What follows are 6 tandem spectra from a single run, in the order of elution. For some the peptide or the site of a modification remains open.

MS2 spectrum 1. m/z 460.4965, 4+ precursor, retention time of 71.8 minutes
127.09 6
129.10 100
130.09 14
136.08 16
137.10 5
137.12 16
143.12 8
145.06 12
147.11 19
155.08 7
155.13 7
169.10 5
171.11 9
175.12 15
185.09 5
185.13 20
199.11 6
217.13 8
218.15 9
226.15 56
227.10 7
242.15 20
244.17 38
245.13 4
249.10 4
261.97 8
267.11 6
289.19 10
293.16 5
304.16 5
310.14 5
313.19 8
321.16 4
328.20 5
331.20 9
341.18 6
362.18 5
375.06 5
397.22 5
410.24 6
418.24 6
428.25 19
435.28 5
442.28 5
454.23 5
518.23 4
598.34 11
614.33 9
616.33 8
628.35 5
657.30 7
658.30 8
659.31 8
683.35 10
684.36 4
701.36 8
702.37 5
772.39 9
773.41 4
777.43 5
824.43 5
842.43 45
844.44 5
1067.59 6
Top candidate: SGPKPFSAPKPQ(deam)TSPSPK
Chance of being right: 99%
PTMs: deamidation on Q12 | Molecular formula: C83H131N21O26 | Monoisotopic mass: 1837.9574 Da | Measured neutral mass: 1837.957 Da
Identified fragments: 129.10 = y1-H2O+, 130.09 = y1-NH3+, 145.06 = b2+, 147.11 = y1+, 226.15 = y2-H2O+, 244.17 = y2+, 313.19 = y3-H2O+, 331.20 = y3+, 410.24 = y4-H2O+, 428.25 = y4+, 614.33 = b6+, 616.33 = y6+, 628.35 = int(PKPFSA), 683.35 = b7-H2O+, 701.36 = b7+, 772.39 = b8+, 842.43 = y8+

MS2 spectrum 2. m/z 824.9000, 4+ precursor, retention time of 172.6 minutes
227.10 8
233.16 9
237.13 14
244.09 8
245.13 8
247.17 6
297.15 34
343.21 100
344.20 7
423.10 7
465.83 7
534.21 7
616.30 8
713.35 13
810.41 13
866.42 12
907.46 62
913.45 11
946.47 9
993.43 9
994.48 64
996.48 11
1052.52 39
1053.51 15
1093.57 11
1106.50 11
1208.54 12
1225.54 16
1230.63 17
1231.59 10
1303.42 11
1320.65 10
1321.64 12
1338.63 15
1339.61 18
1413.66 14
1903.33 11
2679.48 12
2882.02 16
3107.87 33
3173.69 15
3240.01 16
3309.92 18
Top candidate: FPVPHN(deam)GSSEATLPAQMSTLHVSPPPSADPAR
Chance of being right: 90%
PTMs: deamidation on N6 | Molecular formula: C144H222N40O47S | Monoisotopic mass: 3295.5932 Da | Measured neutral mass: 3295.571 Da
Identified fragments: 237.13 = int(HV), 245.13 = b2+, 297.15 = int(PAQ), 343.21 = y3+, 344.20 = b3+, 616.30 = y6+, 713.35 = y7+, 810.41 = y8+, 907.46 = y9+, 994.48 = y10+, 1093.57 = y11+, 1106.50 = b11-H2O+, 1208.54 = b12-NH3+, 1225.54 = b12+, 1230.63 = y12+, 1320.65 = b13-H2O+, 1321.64 = b13-H2O+ 13C, 1338.63 = b13+

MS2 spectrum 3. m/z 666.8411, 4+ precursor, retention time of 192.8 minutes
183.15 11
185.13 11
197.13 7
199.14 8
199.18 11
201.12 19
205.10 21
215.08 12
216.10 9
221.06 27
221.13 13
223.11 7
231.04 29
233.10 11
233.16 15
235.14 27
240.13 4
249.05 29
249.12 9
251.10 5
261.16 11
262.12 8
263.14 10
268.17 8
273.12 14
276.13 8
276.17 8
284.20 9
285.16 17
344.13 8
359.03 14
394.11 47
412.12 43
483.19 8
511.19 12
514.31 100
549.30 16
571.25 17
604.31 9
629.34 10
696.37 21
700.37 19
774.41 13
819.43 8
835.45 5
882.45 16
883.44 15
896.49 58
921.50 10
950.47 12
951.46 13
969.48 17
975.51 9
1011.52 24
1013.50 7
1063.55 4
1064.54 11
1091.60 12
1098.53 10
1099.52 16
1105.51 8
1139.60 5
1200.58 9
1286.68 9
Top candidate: C(cam)SYVVTN(deam)GLGINVFKDPVADPNKR
Chance of being right: 85%
PTMs: carbamidomethylation on C1 and deamidation on N7 | Molecular formula: C117H186N32O37S | Monoisotopic mass: 2663.3377 Da | Measured neutral mass: 2663.335 Da
Identified fragments: 268.17 = int(PVA), 284.20 = int(LGI), 285.16 = int(GIN), 514.31 = y4+, 629.34 = y5+, 700.37 = y6+, 835.45 = y15++, 896.49 = y8+, 1011.52 = y9+, 1139.60 = y10+, 1286.68 = y11+

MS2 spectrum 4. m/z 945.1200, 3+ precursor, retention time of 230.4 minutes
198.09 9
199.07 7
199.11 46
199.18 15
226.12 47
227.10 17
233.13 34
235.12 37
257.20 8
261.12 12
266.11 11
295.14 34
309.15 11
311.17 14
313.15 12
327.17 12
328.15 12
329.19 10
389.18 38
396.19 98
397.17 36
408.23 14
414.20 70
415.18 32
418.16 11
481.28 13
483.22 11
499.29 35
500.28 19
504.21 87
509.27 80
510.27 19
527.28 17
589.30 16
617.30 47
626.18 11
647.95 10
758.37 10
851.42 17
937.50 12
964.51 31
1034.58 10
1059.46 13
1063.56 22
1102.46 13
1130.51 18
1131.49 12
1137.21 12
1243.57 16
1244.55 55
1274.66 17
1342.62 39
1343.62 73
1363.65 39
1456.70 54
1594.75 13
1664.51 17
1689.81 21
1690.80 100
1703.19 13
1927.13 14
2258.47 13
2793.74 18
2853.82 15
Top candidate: TPQSIPYQDLPHLVNADGQ(deam)YLFC(cam)R
Chance of being right: 90%
PTMs: deamidation on Q19 and carbamidomethylation on C23 | Molecular formula: C127H189N33O39S | Monoisotopic mass: 2832.3541 Da | Measured neutral mass: 2832.338 Da
Identified fragments: 199.11 = b2+, 226.12 = int(PQ), 233.13 = int(PY-CO), 235.12 = int(PH), 261.12 = int(PY), 295.14 = int(PQS-H2O), 309.15 = b3-H2O+, 313.15 = int(PQS), 327.17 = b3+, 389.18 = int(PYQ), 396.19 = b4-H2O+, 397.17 = b4-NH3+, 414.20 = b4+, 499.29 = a5+, 504.21 = int(PYQD), 509.27 = b5-H2O+, 527.28 = b5+, 617.30 = int(PYQDL), 758.37 = y5+, 1059.46 = y8+, 1130.51 = y9+, 1244.55 = y10+, 1343.62 = y11+, 1456.70 = y12+, 1690.80 = y14+

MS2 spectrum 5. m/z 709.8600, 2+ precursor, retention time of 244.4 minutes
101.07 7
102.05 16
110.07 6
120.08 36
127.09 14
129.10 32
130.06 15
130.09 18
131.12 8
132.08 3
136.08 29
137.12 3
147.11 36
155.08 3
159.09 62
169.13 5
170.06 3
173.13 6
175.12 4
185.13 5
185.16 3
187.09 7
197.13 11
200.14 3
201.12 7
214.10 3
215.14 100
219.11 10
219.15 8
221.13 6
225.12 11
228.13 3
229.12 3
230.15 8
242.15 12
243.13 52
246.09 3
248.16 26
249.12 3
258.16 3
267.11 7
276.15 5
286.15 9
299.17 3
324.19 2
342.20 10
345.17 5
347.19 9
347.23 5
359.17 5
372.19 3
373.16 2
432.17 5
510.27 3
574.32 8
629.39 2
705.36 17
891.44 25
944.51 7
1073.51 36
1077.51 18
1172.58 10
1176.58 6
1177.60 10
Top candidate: EIVWWMNLAEK
Chance of being right: 99%
PTMs: none | Molecular formula: C67H99N15O17S | Monoisotopic mass: 1417.7064 Da | Measured neutral mass: 1417.705 Da
Identified fragments: 102.05 = a1+, 129.10 = y1-H2O+, 130.09 = y1-NH3+, 147.11 = y1+, 159.09 = imm W, 185.13 = int(LA), 200.14 = int(NL-CO), 215.14 = a2+, 225.12 = b2-H2O+, 228.13 = int(NL), 243.13 = b2+, 246.09 = int(MN), 258.16 = int(VW-CO), 276.15 = y2+, 286.15 = int(VW), 299.17 = int(NLA), 324.19 = b3-H2O+, 342.20 = b3+, 345.17 = int(WW-CO), 347.19 = y3+, 359.17 = int(MNL), 373.16 = int(WW), 432.17 = int(WMN), 510.27 = b4-H2O+, 574.32 = y5+, 705.36 = y6+, 891.44 = y7+, 1077.51 = y8+, 1176.58 = y9+

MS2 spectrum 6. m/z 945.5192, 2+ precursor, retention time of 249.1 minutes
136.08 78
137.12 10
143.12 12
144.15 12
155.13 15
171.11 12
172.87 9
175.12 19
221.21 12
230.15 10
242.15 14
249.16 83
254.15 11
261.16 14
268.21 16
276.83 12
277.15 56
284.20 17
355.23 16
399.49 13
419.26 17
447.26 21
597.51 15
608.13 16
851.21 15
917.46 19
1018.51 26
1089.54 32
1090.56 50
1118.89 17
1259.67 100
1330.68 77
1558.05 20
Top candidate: LYIGLAGLATDVQTVAQ(deam)R
Chance of being right: 55%
Competing matches: LYIGLAGLATDVQ(deam)TVAQR (confidence 35%)
Measured neutral mass: 1889.024 Da
Identified fragments (best match): 136.08 = imm Y, 143.12 = int(IG-CO), 171.11 = int(IG), 175.12 = y1+, 242.15 = int(GLA), 249.16 = a2+, 277.15 = b2+, 284.20 = int(IGL), 355.23 = int(IGLA), 419.26 = a4+, 447.26 = b4+, 917.46 = y8+, 1018.51 = y9+, 1089.54 = y10+, 1259.67 = y12+, 1330.68 = y13+

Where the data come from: The sample under study is from Homo sapiens. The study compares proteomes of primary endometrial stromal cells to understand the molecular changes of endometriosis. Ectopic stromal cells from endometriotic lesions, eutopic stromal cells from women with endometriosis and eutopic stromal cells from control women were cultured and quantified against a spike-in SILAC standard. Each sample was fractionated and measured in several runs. Conditions of this sample: material: eutopic endometrial stromal cells; clinical group: control (no endometriosis); method: SILAC spike-in standard, Q Exactive LC-MS/MS. Enzymatic digestion was performed using trypsin. Fragment ions were generated by HCD.